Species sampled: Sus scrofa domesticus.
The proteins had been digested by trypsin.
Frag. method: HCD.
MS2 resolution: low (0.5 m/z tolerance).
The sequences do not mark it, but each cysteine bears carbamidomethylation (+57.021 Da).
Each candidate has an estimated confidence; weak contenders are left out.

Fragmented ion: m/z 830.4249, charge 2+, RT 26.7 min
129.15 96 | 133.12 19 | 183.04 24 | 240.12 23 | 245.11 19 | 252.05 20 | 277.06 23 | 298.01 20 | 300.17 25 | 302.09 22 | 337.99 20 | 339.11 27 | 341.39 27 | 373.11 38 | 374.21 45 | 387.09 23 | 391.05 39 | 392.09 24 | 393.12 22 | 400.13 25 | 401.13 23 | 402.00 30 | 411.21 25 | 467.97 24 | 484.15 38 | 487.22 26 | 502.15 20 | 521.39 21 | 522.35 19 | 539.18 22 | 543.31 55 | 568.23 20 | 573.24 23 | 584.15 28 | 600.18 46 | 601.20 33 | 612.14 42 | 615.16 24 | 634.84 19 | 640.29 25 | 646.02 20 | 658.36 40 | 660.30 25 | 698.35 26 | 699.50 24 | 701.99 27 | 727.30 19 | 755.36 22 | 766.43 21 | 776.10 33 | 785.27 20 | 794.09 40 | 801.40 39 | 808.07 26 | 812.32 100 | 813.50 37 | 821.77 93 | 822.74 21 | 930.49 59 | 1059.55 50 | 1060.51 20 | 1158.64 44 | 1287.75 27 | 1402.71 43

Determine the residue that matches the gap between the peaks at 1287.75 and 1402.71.
The gap equals 114.96 and corresponds to aspartate (D), which has a residue mass of 115.03.

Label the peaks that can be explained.
y3 at 374.21, y4 at 487.22, y6 at 801.40, y7 at 930.49, y8 at 1059.55, y9 at 1158.64, y10 at 1287.75, y11 at 1402.71, y11++ at 701.99, y12++ at 766.43, b3 at 373.11, b4 at 502.15, y1-H2O at 129.15, y8-H2O++ at 521.39, b2-H2O at 240.12, b4-H2O at 484.15, b5-NH3 at 584.15, a5 at 573.24, p-H2O++ at 821.77, y8 M+1 at 1060.51

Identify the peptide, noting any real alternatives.
KEDEVEEWQLRAK
Reliability: secure

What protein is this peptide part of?
Ezrin (A0A480UUL9), residues 438 to 450 (not unique: other genes encoding it, 2).

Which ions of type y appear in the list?
y3, y4, y6, y7, y8, y9, y10, y11 and y12.

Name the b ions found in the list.
b3 and b4.

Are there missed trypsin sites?
missed=2; after K1 and R11.